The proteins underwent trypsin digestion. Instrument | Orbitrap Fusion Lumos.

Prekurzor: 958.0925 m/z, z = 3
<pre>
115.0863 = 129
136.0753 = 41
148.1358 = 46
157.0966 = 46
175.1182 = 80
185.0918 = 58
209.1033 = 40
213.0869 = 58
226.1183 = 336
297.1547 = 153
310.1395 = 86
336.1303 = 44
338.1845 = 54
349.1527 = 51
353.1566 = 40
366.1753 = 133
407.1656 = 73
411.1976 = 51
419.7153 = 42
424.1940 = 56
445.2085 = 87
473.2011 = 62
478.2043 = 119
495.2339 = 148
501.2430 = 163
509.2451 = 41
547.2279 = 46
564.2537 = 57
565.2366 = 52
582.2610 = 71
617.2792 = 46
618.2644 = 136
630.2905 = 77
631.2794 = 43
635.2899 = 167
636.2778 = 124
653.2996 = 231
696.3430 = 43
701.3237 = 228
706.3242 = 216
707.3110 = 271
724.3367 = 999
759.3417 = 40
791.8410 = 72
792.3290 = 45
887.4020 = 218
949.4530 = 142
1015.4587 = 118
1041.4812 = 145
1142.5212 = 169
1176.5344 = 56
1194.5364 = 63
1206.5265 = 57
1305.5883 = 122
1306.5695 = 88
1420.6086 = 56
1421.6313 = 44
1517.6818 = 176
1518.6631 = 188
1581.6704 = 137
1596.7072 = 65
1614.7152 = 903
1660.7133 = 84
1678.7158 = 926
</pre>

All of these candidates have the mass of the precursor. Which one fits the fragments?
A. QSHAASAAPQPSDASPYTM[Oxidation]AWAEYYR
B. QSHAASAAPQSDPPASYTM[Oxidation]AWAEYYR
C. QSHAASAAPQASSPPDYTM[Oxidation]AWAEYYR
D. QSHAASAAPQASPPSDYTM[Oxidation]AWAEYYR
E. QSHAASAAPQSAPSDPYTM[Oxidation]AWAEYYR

C; QSHAASAAPQASSPPDYTM[Oxidation]AWAEYYR. Looking at matched b and y ions, we get 15 for A, 15 for B, 18 for C, 15 for D and 16 for E.

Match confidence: almost certain
Annotation: 136.0753 immonium Y | 157.0966 SP-CO internal | 175.1182 y1 | 185.0918 SP internal | 209.1033 HA internal | 213.0869 PD internal | 226.1183 PQ internal | 297.1547 APQ internal | 310.1395 PPD internal | 336.1303 b3-NH3 | 338.1845 y2 | 353.1566 b3 | 407.1656 b4-NH3 | 411.1976 b9²⁺ | 424.1940 b4 | 473.2011 PPDY internal | 478.2043 b5-NH3 | 495.2339 b5 | 501.2430 y3 | 564.2537 b6-H2O | 565.2366 b6-NH3 | 582.2610 b6 | 630.2905 y4 | 635.2899 b7-H2O | 636.2778 b7-NH3 | 653.2996 b7 | 696.3430 a8 | 701.3237 y5 | 706.3242 b8-H2O | 707.3110 b8-NH3 | 724.3367 b8 | 887.4020 y6 | 949.4530 b10 | 1041.4812 y8-CH4SO | 1142.5212 y9-CH4SO | 1176.5344 b13-H2O | 1194.5364 b13 | 1206.5265 y9 | 1305.5883 y10-CH4SO | 1420.6086 y11-CH4SO | 1581.6704 y12 | 1614.7152 y13-CH4SO | 1660.7133 y13-H2O | 1678.7158 y13